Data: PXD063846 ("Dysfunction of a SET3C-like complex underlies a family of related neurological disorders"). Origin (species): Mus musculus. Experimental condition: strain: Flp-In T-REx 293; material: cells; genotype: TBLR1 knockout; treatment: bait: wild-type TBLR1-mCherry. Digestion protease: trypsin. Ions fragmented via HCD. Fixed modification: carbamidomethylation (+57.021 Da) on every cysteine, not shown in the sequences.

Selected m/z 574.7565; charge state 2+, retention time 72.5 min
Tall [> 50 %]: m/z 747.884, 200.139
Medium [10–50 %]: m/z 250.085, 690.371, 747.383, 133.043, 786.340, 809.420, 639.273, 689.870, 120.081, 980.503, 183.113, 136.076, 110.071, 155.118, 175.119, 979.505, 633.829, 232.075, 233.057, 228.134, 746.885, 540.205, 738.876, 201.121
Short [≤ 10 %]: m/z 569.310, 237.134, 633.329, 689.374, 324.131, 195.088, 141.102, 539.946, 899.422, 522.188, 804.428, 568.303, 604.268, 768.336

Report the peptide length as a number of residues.
10 amino acid residues.

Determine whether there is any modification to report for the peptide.
None.

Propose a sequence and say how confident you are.
GHESEVFICA [0.99]

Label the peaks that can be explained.
250.085 = y2 | 133.043 = Imm-C(cam) | 786.340 = b7 | 639.273 = b6 | 120.081 = Imm-F | 110.071 = Imm-H | 232.075 = y2-H2O | 540.205 = b5 | 324.131 = b3 | 195.088 = b2 | 899.422 = b8 | 768.336 = b7-H2O